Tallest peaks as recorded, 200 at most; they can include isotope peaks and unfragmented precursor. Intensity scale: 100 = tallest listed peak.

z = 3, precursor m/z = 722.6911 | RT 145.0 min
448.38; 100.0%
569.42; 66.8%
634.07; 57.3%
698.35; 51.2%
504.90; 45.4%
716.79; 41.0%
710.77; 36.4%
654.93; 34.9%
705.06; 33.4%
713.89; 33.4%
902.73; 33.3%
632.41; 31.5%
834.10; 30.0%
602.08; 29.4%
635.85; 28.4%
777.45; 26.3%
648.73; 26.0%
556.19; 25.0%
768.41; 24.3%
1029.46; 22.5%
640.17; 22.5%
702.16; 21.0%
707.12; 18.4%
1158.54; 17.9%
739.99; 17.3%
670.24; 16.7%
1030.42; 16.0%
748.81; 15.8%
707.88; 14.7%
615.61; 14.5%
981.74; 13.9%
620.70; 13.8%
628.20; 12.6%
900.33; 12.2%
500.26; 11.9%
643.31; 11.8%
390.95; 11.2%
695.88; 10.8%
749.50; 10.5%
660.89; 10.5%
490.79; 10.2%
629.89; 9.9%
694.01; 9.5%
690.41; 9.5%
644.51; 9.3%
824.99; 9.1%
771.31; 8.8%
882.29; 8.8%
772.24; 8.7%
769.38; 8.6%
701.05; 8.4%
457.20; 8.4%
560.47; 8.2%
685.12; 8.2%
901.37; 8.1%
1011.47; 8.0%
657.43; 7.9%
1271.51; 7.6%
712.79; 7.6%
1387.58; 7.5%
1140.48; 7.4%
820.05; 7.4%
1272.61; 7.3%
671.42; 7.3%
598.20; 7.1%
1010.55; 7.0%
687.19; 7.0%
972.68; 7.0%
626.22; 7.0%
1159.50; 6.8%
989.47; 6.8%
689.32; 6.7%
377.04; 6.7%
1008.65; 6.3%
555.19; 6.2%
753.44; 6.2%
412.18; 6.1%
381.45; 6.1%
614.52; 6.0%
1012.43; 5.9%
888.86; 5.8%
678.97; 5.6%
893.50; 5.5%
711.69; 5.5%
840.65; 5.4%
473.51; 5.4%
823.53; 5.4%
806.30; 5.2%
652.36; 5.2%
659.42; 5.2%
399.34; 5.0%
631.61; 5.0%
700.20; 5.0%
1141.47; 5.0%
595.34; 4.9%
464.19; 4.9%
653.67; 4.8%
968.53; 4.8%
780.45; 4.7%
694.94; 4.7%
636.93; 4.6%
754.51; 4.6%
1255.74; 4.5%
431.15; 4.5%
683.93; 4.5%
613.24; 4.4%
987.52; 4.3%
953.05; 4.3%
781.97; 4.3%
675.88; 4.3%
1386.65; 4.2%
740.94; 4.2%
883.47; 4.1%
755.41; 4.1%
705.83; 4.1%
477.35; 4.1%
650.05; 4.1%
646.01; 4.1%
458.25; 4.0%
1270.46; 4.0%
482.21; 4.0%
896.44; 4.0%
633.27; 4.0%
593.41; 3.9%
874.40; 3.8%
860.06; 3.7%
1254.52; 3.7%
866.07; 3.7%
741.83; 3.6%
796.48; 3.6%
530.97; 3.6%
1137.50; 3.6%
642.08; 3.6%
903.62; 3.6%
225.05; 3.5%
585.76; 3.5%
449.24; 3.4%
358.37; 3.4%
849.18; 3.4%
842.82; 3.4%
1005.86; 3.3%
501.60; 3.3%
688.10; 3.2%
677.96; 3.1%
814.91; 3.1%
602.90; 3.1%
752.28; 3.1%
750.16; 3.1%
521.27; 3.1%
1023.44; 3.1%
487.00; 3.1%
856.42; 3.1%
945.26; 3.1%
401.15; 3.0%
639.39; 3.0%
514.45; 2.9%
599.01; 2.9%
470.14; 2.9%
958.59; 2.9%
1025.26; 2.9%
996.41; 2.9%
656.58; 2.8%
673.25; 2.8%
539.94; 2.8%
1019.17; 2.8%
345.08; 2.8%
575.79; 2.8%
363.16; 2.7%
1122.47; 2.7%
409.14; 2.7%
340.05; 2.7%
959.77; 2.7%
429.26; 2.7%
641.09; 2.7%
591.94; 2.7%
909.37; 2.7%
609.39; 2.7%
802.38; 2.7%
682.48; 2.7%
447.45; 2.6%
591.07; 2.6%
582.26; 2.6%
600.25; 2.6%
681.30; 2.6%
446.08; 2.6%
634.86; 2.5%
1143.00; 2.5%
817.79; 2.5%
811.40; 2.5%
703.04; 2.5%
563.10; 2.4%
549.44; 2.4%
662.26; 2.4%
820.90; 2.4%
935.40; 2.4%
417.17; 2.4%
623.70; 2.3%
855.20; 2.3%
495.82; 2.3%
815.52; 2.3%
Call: [TMT6plex]-QVVSHDLEEETGLHTGW, very high, 99%
Chemical formula: C92[13C]4H145N24[15N]O32 | Precursor mass error: -3.6 ppm | Intensity explained: 46% | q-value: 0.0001 | Source protein: Sarcosine dehydrogenase, mitochondrial (Sardh, Q64380) | Position in protein: 132-148 | Termini: one end was not made by the enzyme | Residues the ladder does not order: Q1-V2, T15-G16
Assignments: {"363.16": "y3", "390.95": "b5++", "448.38": "b6++", "457.20": "b2", "500.26": "y4", "504.90": "b7++", "556.19": "b3", "560.47": "b8-H2O++", "569.42": "b8++", "602.08": "b14+++", "613.24": "y5", "634.07": "b9++", "643.31": "b4", "654.93": "b16+++", "670.24": "y6", "671.42": "y6 13C", "694.01": "y12++", "698.35": "b10++", "716.79": "p-H2O+++", "739.99": "b11-H2O++", "748.81": "b11++", "768.41": "b12-H2O++", "771.31": "y7", "777.45": "b12++", "780.45": "b5", "824.99": "b13-H2O++", "834.10": "b13++", "900.33": "y8", "901.37": "y8 13C", "902.73": "b14++", "981.74": "b16++", "1008.65": "b7", "1029.46": "y9", "1030.42": "y9 13C", "1158.54": "y10", "1159.50": "y10 13C", "1271.51": "y11", "1272.61": "y11 13C", "1386.65": "y12"}

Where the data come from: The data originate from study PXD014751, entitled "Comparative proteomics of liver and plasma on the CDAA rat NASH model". The sample material stems from Rattus norvegicus. Recorded for this sample: strain: Han Wistar (RjHan:WI); time: 12 weeks on diet; diet: CDAA and CSAA animals mixed in one TMT plex. Proteolysis: trypsin. Mass spectrometer Orbitrap Fusion Lumos, fragmentation CID. The fragment scans are low resolution (about ±0.5 m/z).